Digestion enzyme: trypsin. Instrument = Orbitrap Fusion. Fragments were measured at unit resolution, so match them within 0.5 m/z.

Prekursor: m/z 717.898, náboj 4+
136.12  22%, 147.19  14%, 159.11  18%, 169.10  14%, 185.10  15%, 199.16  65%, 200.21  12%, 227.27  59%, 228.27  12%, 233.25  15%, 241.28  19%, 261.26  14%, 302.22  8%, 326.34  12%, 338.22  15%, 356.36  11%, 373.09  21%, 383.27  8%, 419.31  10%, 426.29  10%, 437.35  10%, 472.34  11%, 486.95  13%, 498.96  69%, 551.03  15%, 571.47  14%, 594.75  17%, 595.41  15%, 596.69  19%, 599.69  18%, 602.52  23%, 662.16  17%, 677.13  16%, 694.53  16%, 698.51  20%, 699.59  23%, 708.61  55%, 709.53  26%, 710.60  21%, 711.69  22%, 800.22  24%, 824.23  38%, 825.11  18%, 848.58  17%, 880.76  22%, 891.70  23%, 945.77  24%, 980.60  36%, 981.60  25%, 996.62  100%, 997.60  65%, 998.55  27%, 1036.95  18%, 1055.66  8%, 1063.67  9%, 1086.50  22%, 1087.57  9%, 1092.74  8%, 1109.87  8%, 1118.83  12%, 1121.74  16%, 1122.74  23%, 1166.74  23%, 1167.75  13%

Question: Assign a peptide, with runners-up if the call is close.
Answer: {"LLVDWAVDSGLHLVQLLPVNDTSVHK": "99%"}

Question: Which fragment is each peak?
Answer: 147.19 y1 | 159.11 imm W | 199.16 a2 | 227.27 b2 | 326.34 b3 | 383.27 y3 | 498.96 y9++ | 571.47 y5 | 698.51 b6 | 824.23 b15++ | 880.76 b16++ | 996.62 y9 | 997.60 y9 iso1 | 1036.95 y19++ | 1086.50 y20++ | 1109.87 y10 | 1121.74 y21++